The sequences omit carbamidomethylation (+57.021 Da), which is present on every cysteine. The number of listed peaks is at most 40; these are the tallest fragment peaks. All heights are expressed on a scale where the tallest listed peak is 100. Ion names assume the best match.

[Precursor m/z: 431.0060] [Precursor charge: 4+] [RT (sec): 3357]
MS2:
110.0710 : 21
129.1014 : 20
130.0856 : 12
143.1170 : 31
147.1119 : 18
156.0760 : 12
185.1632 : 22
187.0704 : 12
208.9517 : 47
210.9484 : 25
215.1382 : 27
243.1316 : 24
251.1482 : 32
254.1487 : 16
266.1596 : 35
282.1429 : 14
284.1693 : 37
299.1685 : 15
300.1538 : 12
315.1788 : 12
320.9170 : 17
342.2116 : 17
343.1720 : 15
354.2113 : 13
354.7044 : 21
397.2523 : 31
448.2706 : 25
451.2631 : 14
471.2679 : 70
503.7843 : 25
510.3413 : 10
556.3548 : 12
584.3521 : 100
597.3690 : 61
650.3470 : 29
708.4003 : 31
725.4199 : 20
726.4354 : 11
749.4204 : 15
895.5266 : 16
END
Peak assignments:
- 147.1119: y(1) +K
- 284.1693: y(2) +H
- 397.2523: y(3) +L
- 510.3413: y(4) +I
- 597.3690: y(5) +S
- 725.4199: y(6) +Q
- 895.5266: y(8) +GL
- 448.2706: y(8)++
- 315.1788: b(2) +KW
- 471.2679: b(4) +VG
- 584.3521: b(5) +I
- 129.1014: y(1)-H2O
- 130.0856: y(1)-NH3
- 266.1596: y(2)-H2O
- 708.4003: y(6)-NH3
- 354.2113: y(6)-H2O++
- 354.7044: y(6)-NH3++
- 503.7843: y(9)-H2O++
- 556.3548: a(5)
- 187.0704: internal EG
- 215.1382: internal LE-CO
- 243.1316: internal LE
- 251.1482: internal LH
- 282.1429: internal LEG-H2O
- 299.1685: internal GLQ
- 300.1538: internal LEG
- 343.1720: internal WVG
- 451.2631: internal SILH
- 110.0710: H immonium
Top candidate: KWVGILEGLQSILHK (0.99)
Modifications: none
Calculated mass: 1720.0036 Da
Precursor mass error: -5.0 ppm
Share of listed intensity explained: 76%
Source protein: Serine/threonine-protein kinase MRCK beta (CDC42BPB, Q9Y5S2)
Residues: 1204-1218
Measured neutral mass: 1719.995 Da

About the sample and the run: Source species: Homo sapiens. Digestion was done with trypsin. The fragmentation method was HCD.